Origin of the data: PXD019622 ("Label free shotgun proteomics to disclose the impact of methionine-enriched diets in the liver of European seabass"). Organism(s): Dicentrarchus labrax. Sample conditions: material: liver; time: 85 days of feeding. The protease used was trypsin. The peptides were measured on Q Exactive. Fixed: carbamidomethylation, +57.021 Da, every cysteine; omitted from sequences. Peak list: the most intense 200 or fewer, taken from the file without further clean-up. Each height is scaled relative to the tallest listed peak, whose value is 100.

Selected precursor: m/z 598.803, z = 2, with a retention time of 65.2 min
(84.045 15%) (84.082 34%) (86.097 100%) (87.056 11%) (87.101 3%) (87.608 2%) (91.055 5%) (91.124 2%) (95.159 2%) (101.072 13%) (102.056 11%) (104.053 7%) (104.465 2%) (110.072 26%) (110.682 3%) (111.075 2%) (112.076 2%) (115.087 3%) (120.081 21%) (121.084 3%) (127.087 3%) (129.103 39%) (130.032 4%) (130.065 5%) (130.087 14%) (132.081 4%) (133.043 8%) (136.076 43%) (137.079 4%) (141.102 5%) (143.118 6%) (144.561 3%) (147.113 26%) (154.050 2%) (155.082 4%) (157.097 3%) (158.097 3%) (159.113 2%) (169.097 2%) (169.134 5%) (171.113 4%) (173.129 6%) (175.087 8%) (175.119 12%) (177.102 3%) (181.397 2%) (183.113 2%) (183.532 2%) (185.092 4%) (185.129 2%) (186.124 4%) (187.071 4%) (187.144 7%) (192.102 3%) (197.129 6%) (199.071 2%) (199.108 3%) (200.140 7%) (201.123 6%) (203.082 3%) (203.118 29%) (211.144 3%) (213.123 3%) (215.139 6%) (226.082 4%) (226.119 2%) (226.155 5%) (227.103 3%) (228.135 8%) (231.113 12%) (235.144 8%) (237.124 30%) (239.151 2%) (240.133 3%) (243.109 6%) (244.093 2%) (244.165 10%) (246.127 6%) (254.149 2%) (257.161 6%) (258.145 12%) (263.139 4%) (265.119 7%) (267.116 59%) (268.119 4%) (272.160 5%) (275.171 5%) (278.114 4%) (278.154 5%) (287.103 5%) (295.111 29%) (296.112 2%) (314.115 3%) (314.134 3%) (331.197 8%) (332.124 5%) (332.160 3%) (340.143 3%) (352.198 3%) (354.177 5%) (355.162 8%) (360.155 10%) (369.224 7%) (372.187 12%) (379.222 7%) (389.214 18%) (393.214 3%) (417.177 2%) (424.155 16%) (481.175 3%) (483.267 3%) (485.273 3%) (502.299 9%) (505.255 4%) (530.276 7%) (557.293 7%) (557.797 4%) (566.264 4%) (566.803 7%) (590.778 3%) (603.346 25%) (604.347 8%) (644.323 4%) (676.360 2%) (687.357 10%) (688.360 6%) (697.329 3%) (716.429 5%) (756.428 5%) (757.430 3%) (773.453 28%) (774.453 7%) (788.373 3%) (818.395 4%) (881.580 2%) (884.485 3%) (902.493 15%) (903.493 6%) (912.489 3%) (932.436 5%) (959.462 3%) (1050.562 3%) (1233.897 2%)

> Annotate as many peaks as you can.
84.045: imm E-H2O
84.082: imm K-NH3
86.097: imm L/I
87.056: imm N
87.101: imm L/I+i
101.072: imm Q
102.056: imm E
104.053: imm M
120.081: imm F
121.084: imm F+i
129.103: y1-H2O
130.087: y1-NH3
143.118: internal-GL-CO
147.113: y1
171.113: internal-GL
187.071: internal-EG
187.144: internal-LT-CO
197.129: internal-LT-H2O
200.140: internal-LN-CO
215.139: internal-LT
228.135: internal-LN
231.113: b2-CH4SO
243.109: internal-NQ
254.149: internal-GLT-H2O
257.161: y2-H2O
258.145: y2-NH3
267.116: a2
268.119: a2+i
272.160: internal-GLT
275.171: y2
295.111: b2
296.112: b2+i
360.155: b3-CH4SO
372.187: y3-NH3
389.214: y3
417.177: b4-CH4SO
424.155: b3
481.175: b4
485.273: y4-NH3
502.299: y4
566.803: precursor-CH4SO^2
603.346: y5
604.347: y5+i
716.429: y6
756.428: y7-NH3
757.430: y7-NH3+i
773.453: y7
774.453: y7+i
884.485: y8-H2O
902.493: y8
903.493: y8+i

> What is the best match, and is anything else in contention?
M[Oxidation]FEGLTLNQK, very strong, 99%

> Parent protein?
Glutathione S-transferase rho (A0A8P4G7K0), residues 81 to 90.

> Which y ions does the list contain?
y1, y2, y3, y4, y5, y6, y7 and y8.

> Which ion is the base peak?
The peak at m/z 86.097 belongs to imm L/I, i.e. the immonium ion of leucine or isoleucine.